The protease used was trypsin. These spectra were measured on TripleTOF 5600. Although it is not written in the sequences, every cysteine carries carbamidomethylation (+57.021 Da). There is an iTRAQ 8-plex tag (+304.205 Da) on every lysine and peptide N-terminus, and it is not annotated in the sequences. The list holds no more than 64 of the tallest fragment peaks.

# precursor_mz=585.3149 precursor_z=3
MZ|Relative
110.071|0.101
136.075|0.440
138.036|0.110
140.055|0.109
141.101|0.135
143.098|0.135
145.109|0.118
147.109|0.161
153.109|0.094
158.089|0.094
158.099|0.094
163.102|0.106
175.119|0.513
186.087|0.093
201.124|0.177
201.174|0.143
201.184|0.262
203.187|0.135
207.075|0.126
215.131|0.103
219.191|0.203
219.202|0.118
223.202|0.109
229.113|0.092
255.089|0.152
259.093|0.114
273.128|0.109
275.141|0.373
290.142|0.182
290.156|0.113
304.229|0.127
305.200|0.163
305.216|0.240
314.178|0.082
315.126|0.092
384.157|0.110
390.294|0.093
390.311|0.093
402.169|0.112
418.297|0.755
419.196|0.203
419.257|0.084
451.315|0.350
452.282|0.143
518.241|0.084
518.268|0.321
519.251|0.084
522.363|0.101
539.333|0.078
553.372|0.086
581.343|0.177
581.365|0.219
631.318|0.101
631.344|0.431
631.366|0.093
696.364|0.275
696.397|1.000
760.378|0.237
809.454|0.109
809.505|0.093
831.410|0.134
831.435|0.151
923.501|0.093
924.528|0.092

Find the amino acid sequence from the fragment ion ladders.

Precursor record: m/z 585.3149 | charge 3+ | neutral mass 1752.923 Da.

Starting from water plus a proton (19.018), the y series reads from the C-terminus:
y1 175.119: +156.101 = R
y2 290.142: +115.023 = D
y3 419.196: +129.054 = E
y5 631.344: +212.148 = a gap that could be L/I + V
y6 760.378: +129.034 = E
y7 831.410: +71.032 = A
Final y -> MH+: 922.52 = residues left unassigned

Take a proton (1.007) as the start and read the b series from the N-terminus:
b1 418.297: +417.290 = L/I with the terminal +304.21
b2 581.365: +163.068 = Y
b3 696.397: +115.032 = D

Joining the ladders at b 696.397 and y 831.410: 227.13 = a gap that could be A + R, or L/I + N, or Q + V

Together the steps give LYD(227.13 Da)AE(212.148 Da)EDR, with each open stretch written as its mass. Leu and Ile weigh the same, so both are written L.

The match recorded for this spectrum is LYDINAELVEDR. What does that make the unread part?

227.13: IN, 227.127 by calculation
212.148: LV, 212.152 by calculation
The whole peptide comes to 1752.920 Da, against 1752.923 measured.

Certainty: 99%
Fragment matches: y1 175.12, y2 290.14, y3 419.20, y5 631.34, y6 760.38, y7 831.41, b1 418.30, b2 581.37, b3 696.40, b5 923.50, y3-17 402.17, a1 390.29, a2 553.37, imm(Y) 136.08, intact tag 305.22